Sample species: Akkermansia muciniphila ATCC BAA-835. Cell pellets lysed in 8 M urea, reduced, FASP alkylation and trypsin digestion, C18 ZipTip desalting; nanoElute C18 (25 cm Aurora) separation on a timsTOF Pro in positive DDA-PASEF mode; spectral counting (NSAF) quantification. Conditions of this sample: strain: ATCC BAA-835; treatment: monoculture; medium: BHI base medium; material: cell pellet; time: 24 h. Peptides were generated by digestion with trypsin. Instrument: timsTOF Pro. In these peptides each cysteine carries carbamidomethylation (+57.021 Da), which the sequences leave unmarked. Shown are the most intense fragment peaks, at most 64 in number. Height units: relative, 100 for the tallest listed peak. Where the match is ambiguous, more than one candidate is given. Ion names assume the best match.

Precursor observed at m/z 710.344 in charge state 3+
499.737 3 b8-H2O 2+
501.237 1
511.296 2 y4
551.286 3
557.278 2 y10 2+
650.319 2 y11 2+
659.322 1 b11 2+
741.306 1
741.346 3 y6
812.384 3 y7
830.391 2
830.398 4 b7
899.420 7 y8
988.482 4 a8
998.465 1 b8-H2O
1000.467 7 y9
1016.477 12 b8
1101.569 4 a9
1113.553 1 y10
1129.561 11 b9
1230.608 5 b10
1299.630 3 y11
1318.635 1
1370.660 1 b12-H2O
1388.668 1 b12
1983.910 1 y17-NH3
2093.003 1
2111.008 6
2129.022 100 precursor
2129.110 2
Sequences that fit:
1. KRGEETEWITSADDHNIK (90%)
Modifications: none
Formula: C90H141N27O33
Calculated monoisotopic mass: 2128.0185 Da
Backbone bonds with an ion: 7 of 17
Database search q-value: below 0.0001
Protein match: YbjN domain-containing protein (Amuc_1940, B2UNN7)
Residues: 18-35
Organism: Akkermansia muciniphila
Neutral mass: 2128.010 Da
Order not shown by the fragments: K1-E7, H15-K18